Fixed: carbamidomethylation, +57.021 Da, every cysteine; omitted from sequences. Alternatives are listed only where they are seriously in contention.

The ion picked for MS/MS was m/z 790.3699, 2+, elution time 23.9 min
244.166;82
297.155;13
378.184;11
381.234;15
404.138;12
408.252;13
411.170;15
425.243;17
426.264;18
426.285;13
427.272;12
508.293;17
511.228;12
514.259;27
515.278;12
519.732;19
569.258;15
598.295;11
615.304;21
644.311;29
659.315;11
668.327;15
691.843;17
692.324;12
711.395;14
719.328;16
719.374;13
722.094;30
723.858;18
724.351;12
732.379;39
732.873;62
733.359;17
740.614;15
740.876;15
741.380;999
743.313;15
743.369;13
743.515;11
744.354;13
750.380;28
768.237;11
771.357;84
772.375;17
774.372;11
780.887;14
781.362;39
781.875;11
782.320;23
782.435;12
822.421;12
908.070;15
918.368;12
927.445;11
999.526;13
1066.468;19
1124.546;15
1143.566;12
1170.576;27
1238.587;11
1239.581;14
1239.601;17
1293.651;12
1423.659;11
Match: RLEDEQPSTLS(ph)PK (85%); else RLEDEQPS(ph)TLSPK (10%)
Positional isomers that this scan does not fully resolve.
Elemental formula: C63H107N18O27P
Theoretical neutral mass: 1578.7291 Da
Error: -2.4 ppm
Source protein: Isoform 2 of Calcium-activated potassium channel subunit alpha-1 (KCNMA1, Q12791-2)
Location: 697-709
Protein's organism: Homo sapiens
Neutral mass: 1578.725 Da
Residues the ladder does not order: L2-D4, E5-Q6, P7-L10, P12-K13
Fragment ions, taking the likeliest candidate: 244.166 [y2]; 411.170 [y3]; 426.264 [y4-H3PO4]; 514.259 [b4]; 668.327 [b12-H3PO4^2]; 711.395 [y7-H3PO4]; 741.380 [precursor-H3PO4^2]; 743.369 [a6]; 771.357 [b6]; 781.362 [precursor-H2O^2]; 1066.468 [y9]; 1238.587 [b11-H3PO4]; 1239.581 [b11-H3PO4 isotope]; 1423.659 [y12]

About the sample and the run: Taxonomy: Homo sapiens. Proteins were digested with trypsin. Instrument: autoflex.